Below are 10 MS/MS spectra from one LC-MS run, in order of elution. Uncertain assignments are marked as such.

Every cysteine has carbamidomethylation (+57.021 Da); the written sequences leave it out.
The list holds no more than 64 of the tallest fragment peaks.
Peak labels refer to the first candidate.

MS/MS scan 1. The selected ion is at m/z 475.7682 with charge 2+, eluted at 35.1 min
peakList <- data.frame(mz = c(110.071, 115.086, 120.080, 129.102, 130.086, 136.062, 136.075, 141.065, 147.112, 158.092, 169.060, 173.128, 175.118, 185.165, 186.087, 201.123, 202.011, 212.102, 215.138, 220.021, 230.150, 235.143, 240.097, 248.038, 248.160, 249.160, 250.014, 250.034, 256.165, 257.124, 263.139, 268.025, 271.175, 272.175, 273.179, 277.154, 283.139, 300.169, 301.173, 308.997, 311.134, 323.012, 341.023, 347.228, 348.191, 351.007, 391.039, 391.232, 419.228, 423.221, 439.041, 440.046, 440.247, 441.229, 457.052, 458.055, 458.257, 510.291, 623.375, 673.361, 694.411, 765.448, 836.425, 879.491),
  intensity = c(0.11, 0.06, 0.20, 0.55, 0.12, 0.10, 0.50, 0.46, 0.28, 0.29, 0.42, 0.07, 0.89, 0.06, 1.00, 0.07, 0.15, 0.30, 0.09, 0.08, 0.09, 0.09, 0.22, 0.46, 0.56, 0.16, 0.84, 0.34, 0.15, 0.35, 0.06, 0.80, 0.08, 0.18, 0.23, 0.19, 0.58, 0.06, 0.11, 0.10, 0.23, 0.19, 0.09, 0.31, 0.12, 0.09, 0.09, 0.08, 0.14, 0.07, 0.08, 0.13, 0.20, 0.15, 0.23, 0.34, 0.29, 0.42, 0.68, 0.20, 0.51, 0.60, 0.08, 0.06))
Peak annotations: 147.112 (y1); 248.160 (y2); 347.228 (y3); 510.291 (y4); 623.375 (y5); 694.411 (y6); 765.448 (y7); 879.491 (y8); 440.247 (y8^2); 186.087 (b2); 257.124 (b3); 129.102 (y1-H2O); 130.086 (y1-NH3); 230.150 (y2-H2O); 169.060 (b2-NH3); 240.097 (b3-NH3); 311.134 (b4-NH3); 158.092 (a2); 173.128 (internal VT-CO); 201.123 (internal VT); 235.143 (internal YV-CO); 249.160 (internal LY-CO); 256.165 (internal AAL); 263.139 (internal YV); 277.154 (internal LY); 348.191 (internal ALY); 419.228 (internal AALY); 136.075 (imm. Y)
Interpretation: ANAALYVTK
Assignment confidence: very high, 99%
Elemental formula: C43H71N11O13

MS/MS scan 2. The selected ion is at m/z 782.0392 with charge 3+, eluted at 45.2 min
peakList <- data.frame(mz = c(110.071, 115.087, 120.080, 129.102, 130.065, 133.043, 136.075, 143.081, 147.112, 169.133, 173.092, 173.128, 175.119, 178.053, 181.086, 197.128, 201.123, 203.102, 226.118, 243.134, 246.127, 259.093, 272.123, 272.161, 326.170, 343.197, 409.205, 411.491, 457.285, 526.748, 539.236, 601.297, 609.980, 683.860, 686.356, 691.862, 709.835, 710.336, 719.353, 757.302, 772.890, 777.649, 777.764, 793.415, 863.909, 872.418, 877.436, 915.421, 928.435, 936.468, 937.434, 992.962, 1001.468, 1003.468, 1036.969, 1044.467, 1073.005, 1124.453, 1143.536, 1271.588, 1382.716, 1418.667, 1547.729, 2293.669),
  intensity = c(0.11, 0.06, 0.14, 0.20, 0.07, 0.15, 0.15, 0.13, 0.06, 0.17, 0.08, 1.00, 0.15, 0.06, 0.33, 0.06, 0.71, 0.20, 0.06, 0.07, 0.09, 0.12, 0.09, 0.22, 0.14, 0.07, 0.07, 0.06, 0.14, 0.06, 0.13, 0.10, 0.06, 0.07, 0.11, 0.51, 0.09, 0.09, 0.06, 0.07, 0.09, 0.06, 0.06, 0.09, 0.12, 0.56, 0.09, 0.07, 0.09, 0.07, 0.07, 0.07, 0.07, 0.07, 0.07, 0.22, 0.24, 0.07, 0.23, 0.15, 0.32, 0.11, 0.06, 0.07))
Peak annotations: 147.112 (y1); 457.285 (y4); 686.356 (y6); 915.421 (y8); 1044.467 (y9); 1143.536 (y10); 1271.588 (y11); 1418.667 (y12); 709.835 (y12^2); 1547.729 (y13); 872.418 (y15^2); 1001.468 (y17^2); 1036.969 (y18^2); 201.123 (b2); 272.161 (b3); 343.197 (b4); 129.102 (y1-H2O); 863.909 (y15-NH3^2); 928.435 (y16-NH3^2); 992.962 (y17-NH3^2); 173.128 (a2); 115.087 (internal AA-CO); 143.081 (internal AA); 169.133 (internal PV-CO); 197.128 (internal PV); 259.093 (internal EE); 272.123 (internal AAE); 326.170 (internal EPV); 601.297 (internal PVEFQ); 120.080 (imm. F); 710.336 (y12^2 iso1)
Interpretation: SLAAEEPVEFQVENDNN[Deamidated]GRPK
Assignment confidence: high, 95%
Elemental formula: C99H154N28O38

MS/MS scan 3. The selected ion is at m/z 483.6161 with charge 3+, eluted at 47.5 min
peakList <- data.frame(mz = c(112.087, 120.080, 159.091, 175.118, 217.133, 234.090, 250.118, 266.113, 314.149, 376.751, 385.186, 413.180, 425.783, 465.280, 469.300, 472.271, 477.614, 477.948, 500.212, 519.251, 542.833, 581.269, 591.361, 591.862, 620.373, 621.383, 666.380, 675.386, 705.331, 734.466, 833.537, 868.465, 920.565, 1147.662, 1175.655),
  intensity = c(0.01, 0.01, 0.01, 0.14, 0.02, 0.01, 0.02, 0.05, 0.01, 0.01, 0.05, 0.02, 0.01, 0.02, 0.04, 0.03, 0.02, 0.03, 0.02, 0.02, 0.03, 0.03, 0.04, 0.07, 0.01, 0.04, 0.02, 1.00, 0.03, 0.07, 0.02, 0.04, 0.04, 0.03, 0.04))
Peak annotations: 175.118 (y1); 425.783 (y7^2); 469.300 (y8^2); 542.833 (y9^2); 591.361 (y10^2); 675.386 (y12^2); 465.280 (y4-NH3); 621.383 (y5-NH3); 734.466 (y6-NH3); 833.537 (y7-NH3); 920.565 (y8-NH3); 666.380 (y12-H2O^2); 250.118 (b3-H2O); 581.269 (b6-H2O); 477.614 (precursor-H2O^3); 266.113 (internal Q[Ammonia-loss]GP); 413.180 (internal Q[Ammonia-loss]GPF); 112.087 (imm. R-NH3); 120.080 (imm. F); 477.948 (precursor-H2O^3 iso1)
Interpretation: VQ[Ammonia-loss]GPFSVIRPPLR
Assignment confidence: moderate, 75%

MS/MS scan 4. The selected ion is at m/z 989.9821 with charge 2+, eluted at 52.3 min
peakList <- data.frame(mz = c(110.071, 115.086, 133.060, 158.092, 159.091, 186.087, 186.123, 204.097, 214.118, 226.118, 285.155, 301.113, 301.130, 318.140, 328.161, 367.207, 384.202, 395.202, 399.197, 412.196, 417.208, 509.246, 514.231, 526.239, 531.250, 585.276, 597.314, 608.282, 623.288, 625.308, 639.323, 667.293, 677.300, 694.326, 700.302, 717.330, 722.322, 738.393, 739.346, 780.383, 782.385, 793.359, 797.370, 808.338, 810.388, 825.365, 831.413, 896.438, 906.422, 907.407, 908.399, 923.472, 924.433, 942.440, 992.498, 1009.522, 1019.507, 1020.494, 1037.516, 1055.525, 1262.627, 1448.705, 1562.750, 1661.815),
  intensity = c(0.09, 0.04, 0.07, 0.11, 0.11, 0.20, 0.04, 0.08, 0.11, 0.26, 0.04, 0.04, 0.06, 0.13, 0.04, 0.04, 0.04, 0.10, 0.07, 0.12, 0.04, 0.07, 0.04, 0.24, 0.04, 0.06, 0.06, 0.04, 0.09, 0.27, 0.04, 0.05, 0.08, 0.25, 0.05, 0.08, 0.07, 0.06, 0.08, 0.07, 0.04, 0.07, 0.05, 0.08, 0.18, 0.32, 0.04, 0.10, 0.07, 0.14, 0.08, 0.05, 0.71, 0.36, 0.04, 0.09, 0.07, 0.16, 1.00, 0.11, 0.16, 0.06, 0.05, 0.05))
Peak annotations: 133.060 (y1); 204.097 (y2); 318.140 (y3); 417.208 (y4); 531.250 (y5); 717.330 (y6); 942.440 (y8); 1055.525 (y9); 395.202 (b4); 509.246 (b5); 623.288 (b6); 694.326 (b7); 825.365 (b8); 924.433 (b9); 1037.516 (b10); 1262.627 (b12); 1448.705 (b13); 1562.750 (b14); 1661.815 (b15); 831.413 (b15^2); 186.087 (y2-H2O); 301.113 (y3-NH3); 399.197 (y4-H2O); 700.302 (y6-NH3); 677.300 (b7-NH3); 808.338 (b8-NH3); 906.422 (b9-H2O); 907.407 (b9-NH3); 1019.507 (b10-H2O); 1020.494 (b10-NH3); 367.207 (a4); 797.370 (a8); 896.438 (a9); 1009.522 (a10); 186.123 (internal NV-CO); 214.118 (internal NV); 226.118 (internal PQ); 285.155 (internal VNA); 301.130 (internal WN); 328.161 (internal NVN); 412.196 (internal PQW); 526.239 (internal PQWN); 625.308 (internal PQWNV); 739.346 (internal PQWNVN); 110.071 (imm. H); 159.091 (imm. W)
Interpretation: GSIHNNAMVLPQWNVNAN
Assignment confidence: very high, 99%
Elemental formula: C85H131N27O26S

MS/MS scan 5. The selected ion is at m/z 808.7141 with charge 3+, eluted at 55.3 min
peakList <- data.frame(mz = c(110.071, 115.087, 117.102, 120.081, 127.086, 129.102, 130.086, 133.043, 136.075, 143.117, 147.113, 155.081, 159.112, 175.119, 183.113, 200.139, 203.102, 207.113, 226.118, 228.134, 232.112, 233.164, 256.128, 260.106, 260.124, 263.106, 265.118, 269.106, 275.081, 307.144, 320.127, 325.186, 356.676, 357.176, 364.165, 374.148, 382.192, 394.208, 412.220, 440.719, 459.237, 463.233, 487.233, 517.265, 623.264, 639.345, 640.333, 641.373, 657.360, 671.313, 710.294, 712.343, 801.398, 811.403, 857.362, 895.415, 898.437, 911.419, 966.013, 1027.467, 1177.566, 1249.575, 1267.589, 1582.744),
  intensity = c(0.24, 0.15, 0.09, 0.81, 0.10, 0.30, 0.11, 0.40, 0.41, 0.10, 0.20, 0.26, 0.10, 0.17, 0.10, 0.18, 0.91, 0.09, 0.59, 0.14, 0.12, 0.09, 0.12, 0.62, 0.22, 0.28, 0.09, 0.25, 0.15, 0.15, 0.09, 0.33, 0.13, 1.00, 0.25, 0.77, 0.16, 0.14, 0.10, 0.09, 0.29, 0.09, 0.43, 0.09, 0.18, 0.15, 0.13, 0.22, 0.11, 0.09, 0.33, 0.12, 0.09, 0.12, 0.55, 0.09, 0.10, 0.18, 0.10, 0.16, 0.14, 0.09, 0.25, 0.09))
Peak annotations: 440.719 (y8^2); 260.106 (b2); 374.148 (b3); 487.233 (b4); 712.343 (b6); 811.403 (b7); 898.437 (b8); 232.112 (a2); 459.237 (a4); 325.186 (internal NIP); 412.220 (internal PQVS); 120.081 (imm. F); 133.043 (imm. C(cam)); 136.075 (imm. Y)
Interpretation: VCNIPQVSICPFQ[Deamidated]KTMPGPSY
Assignment confidence: low, 55%
Other contenders: VCNIPQVSICPFQKTMPGPSY isolated at M+1 (very low, 15%)
A deamidated peptide is hard to tell from a heavier isotope of the unmodified one.

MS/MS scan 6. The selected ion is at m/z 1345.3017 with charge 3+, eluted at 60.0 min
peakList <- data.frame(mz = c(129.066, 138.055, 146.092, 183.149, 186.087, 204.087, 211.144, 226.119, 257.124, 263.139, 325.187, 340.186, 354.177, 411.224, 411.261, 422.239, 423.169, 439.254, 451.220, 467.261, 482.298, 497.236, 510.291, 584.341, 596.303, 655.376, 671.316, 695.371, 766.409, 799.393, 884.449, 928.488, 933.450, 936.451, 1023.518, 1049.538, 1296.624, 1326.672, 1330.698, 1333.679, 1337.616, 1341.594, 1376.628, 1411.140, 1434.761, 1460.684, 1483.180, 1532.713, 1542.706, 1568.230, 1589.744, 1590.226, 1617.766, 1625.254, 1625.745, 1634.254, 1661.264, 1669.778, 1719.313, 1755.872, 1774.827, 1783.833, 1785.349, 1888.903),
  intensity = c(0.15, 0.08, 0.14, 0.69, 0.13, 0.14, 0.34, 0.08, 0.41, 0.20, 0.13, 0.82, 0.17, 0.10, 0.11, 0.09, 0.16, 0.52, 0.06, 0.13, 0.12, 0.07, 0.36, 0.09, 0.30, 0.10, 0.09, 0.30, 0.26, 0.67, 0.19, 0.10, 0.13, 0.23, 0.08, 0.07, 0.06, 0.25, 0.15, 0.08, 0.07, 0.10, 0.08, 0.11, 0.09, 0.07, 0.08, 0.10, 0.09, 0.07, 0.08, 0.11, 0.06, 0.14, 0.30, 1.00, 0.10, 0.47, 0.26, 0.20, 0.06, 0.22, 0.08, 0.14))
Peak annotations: 799.393 (y9); 936.451 (y10); 1049.538 (y11); 1333.679 (y14); 1337.616 (y25^2); 1411.140 (y26^2); 1460.684 (y27^2); 1634.254 (y30^2); 1669.778 (y31^2); 1719.313 (y32^2); 1783.833 (y33^2); 1888.903 (y35^2); 129.066 (b2); 257.124 (b3); 354.177 (b4); 467.261 (b5); 596.303 (b6); 695.371 (b7); 766.409 (b8); 1617.766 (b29^2); 186.087 (y2-H2O); 1625.254 (y30-H2O^2); 1625.745 (y30-NH3^2); 1661.264 (y31-NH3^2); 1774.827 (y33-H2O^2); 1341.594 (b24-H2O^2); 183.149 (internal PI-CO); 211.144 (internal PI); 226.119 (internal QP); 263.139 (internal YV); 340.186 (internal PIE); 439.254 (internal PIEV); 497.236 (internal PN[Deamidated]GGAV); 510.291 (internal PIEVA)
Interpretation: AGQPIEVAPSYVFLACNHCSSYFTGQVLHPN[Deamidated]GGAVVNA isolated at M+1
Assignment confidence: high, 90%
Elemental formula: C179H266N48O55S2

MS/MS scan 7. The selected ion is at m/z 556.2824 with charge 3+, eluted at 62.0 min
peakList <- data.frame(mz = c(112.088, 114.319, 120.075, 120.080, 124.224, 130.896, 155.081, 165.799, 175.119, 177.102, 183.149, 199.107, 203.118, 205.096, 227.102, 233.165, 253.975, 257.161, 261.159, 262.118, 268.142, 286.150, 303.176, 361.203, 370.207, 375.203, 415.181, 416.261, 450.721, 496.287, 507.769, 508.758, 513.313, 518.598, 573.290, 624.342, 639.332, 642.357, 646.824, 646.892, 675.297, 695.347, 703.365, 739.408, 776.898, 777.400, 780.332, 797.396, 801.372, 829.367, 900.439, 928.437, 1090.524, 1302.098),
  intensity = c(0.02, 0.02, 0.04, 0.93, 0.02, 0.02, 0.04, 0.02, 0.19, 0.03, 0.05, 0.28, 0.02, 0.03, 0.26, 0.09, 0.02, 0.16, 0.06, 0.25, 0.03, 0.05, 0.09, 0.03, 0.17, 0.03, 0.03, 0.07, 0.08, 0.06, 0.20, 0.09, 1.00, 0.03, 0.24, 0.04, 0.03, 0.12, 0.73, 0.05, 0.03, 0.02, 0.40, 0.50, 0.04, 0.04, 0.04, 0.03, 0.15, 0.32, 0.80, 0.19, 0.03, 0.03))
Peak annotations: no assignments
Interpretation: no reliable match

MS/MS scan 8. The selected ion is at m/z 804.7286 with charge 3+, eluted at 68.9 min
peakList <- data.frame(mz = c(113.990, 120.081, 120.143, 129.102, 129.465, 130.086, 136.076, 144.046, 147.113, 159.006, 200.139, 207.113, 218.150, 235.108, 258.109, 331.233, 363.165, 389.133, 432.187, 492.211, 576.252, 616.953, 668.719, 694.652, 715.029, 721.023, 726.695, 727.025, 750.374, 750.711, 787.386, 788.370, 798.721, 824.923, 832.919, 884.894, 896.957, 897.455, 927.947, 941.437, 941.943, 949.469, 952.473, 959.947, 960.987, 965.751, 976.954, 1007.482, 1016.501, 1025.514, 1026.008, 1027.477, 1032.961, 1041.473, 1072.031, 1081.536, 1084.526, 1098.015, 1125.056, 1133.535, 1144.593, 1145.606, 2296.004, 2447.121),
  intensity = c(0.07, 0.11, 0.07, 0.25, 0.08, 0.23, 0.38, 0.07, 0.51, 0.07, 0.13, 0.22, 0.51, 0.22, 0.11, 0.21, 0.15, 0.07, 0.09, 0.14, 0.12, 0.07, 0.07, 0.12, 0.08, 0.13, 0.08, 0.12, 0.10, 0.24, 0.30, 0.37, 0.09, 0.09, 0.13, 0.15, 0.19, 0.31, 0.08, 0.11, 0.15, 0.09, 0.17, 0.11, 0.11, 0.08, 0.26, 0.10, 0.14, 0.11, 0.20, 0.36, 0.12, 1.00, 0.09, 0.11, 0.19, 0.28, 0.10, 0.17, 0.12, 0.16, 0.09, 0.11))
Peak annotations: 147.113 (y1); 218.150 (y2); 331.233 (y3); 896.957 (y20^2); 960.987 (y21^2); 1025.514 (y22^2); 726.695 (y23^3); 1125.056 (y24^2); 750.374 (y24^3); 235.108 (b2); 363.165 (b3); 492.211 (b4); 129.102 (y1-H2O); 130.086 (y1-NH3); 200.139 (y2-H2O); 952.473 (y21-NH3^2); 1016.501 (y22-H2O^2); 207.113 (a2); 798.721 (precursor-H2O^3); 136.076 (imm. Y); 727.025 (y23^3 iso1); 750.711 (y24^3 iso1); 897.455 (y20^2 iso1); 1026.008 (y22^2 iso1)
Interpretation: YAQEQGAGAGGVLGAIGETIAEIAK, carrying a calcium ion in place of two protons (+37.947 Da) at an undetermined site
Assignment confidence: low, 40%

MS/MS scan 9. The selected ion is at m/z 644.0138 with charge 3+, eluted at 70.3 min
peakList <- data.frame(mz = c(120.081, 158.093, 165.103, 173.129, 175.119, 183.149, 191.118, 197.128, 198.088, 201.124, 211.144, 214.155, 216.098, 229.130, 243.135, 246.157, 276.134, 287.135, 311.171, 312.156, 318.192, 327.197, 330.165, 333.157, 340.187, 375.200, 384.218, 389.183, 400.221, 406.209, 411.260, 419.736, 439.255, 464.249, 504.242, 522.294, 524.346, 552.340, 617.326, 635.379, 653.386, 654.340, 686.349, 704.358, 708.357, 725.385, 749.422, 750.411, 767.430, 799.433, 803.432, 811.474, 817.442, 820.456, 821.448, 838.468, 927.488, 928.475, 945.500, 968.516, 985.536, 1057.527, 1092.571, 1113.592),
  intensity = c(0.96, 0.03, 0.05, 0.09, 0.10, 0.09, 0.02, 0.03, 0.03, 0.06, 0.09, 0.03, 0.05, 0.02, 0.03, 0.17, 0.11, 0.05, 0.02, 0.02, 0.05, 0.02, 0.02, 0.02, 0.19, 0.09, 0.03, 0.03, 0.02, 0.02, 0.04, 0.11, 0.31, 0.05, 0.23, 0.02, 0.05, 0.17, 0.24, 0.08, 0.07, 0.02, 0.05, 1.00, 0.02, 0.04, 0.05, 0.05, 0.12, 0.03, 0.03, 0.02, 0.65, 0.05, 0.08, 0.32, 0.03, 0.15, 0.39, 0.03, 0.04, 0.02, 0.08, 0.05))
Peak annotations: 175.119 (y1); 246.157 (y2); 375.200 (y3); 504.242 (y4); 617.326 (y5); 704.358 (y6); 817.442 (y7); 945.500 (y8); 1092.571 (y9); 211.144 (b2); 340.187 (b3); 439.255 (b4); 552.340 (b5); 653.386 (b6); 767.430 (b7); 838.468 (b8); 985.536 (b9); 1113.592 (b10); 158.093 (y1-NH3); 229.130 (y2-NH3); 686.349 (y6-H2O); 799.433 (y7-H2O); 400.221 (y7-H2O^2); 927.488 (y8-H2O); 928.475 (y8-NH3); 464.249 (y8-H2O^2); 635.379 (b6-H2O); 749.422 (b7-H2O); 750.411 (b7-NH3); 820.456 (b8-H2O); 821.448 (b8-NH3); 968.516 (b9-NH3); 183.149 (a2); 411.260 (a4); 524.346 (a5); 173.129 (internal IS-CO); 198.088 (internal TN-H2O); 201.124 (internal IS); 216.098 (internal TN); 243.135 (internal LE); 276.134 (internal FQ); 287.135 (internal TNA); 312.156 (internal SLE-H2O); 330.165 (internal SLE); 333.157 (internal NAF); 120.081 (imm. F)
Interpretation: PLEVITNAFQISLEEAR
Assignment confidence: low, 50%
Other contenders: PLEVLTNAFQISLEEAR (low, 50%)
The I/L forms fit the peaks equally well.

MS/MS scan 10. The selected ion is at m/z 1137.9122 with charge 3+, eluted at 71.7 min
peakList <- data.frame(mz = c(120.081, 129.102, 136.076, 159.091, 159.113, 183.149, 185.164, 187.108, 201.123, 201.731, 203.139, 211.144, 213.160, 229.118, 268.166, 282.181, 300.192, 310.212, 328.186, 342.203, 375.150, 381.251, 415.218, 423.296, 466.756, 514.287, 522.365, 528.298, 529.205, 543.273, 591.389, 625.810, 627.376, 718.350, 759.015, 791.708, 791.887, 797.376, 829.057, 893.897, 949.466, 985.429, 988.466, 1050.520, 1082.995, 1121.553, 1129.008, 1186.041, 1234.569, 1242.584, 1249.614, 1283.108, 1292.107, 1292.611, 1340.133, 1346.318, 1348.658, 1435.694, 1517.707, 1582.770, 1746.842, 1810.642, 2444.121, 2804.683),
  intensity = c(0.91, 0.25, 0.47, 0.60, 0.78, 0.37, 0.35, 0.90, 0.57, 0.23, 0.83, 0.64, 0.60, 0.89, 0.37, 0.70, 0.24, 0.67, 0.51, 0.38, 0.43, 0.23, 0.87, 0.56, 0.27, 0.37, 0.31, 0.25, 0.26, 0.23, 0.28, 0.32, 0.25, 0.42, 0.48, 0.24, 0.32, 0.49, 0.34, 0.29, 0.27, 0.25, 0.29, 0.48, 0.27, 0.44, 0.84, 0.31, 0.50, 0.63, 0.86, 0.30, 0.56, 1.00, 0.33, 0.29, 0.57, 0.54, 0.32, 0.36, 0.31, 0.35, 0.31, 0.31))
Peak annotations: 203.139 (y2); 375.150 (b4); 797.376 (b8); 1050.520 (b11); 1121.553 (b12); 1249.614 (b13); 1435.694 (b14); 718.350 (b14^2); 1582.770 (b15); 791.887 (b15^2); 1186.041 (b22^2); 1242.584 (b23^2); 1292.107 (b24^2); 1348.658 (b25^2); 1129.008 (b21-NH3^2); 1283.108 (b24-H2O^2); 1340.133 (b25-NH3^2); 282.181 (internal IVS-H2O); 300.192 (internal IVS); 310.212 (internal PLV); 328.186 (internal VLD); 342.203 (internal LDL); 415.218 (internal SVLD); 423.296 (internal PLVI); 522.365 (internal PLVIV); 120.081 (imm. F); 136.076 (imm. Y); 159.091 (imm. W); 1292.611 (b24^2 iso1)
Interpretation: TGDTIATHPGVAQWFYNDGNQPLVIVSVLDLA
Assignment confidence: high, 90%
Elemental formula: C155H235N39O48

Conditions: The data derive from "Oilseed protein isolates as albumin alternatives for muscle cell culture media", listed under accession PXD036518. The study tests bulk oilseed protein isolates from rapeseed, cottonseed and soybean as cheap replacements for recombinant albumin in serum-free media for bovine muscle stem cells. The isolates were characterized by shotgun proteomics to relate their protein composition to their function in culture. Digestion: trypsin. Instrument: Orbitrap Exploris 480 (fragmentation by HCD).